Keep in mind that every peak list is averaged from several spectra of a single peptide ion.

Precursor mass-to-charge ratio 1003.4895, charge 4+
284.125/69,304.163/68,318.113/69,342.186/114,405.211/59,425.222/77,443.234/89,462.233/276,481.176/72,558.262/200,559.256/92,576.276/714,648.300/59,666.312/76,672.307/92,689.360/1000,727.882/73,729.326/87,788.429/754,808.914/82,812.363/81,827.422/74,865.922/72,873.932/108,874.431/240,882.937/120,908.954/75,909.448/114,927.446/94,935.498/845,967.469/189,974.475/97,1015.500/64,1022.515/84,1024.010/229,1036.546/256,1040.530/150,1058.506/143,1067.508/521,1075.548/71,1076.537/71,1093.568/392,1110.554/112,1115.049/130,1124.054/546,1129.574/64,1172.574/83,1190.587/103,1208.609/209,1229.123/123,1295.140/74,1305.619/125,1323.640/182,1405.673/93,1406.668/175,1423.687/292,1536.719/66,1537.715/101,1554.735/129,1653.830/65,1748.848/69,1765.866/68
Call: EAPEGTVKDIKEQEVYMGEIPLMTDNGTFVINGTER
Posterior probability: 0.98
Explained intensity: 81%
Protein match: DNA-directed RNA polymerase subunit beta (rpoB, P0A8V2)
Organism: Escherichia coli
Matched peaks: 304.16 y(2), 405.21 y(3), 462.23 y(4), 576.28 y(5), 689.36 y(6), 788.43 y(7), 935.50 y(8), 1036.55 y(9), 1093.57 y(10), 1423.69 y(13), 882.94 y(16)²⁺, 927.45 b(9), 1040.53 b(10), 1653.83 b(15), 827.42 b(15)²⁺, 908.95 b(16)²⁺, 974.48 b(17)²⁺, 1067.51 b(19)²⁺, 1124.05 b(20)²⁺, 1172.57 b(21)²⁺, 1229.12 b(22)²⁺, 558.26 y(5)-H2O, 1075.55 y(10)-H2O, 1076.54 y(10)-NH3, 1190.59 y(11)-NH3, 1305.62 y(12)-NH3, 1405.67 y(13)-H2O, 1406.67 y(13)-NH3, 873.93 y(16)-H2O²⁺, 874.43 y(16)-NH3²⁺, 666.31 b(7)-H2O, 1022.52 b(10)-H2O, 1058.51 b(19)-H2O²⁺, 1115.05 b(20)-H2O²⁺, 284.13 PEG internal, 318.11 MGE internal, 342.19 PLM internal, 443.23 PLMT internal, 481.18 YMGE internal, 672.31 PLMTDN internal, 559.26 y(5)-H2O 13C, 909.45 b(16)²⁺ 13C

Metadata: The biological material was derived from Escherichia coli. The technique used to fragment the peptides was HCD.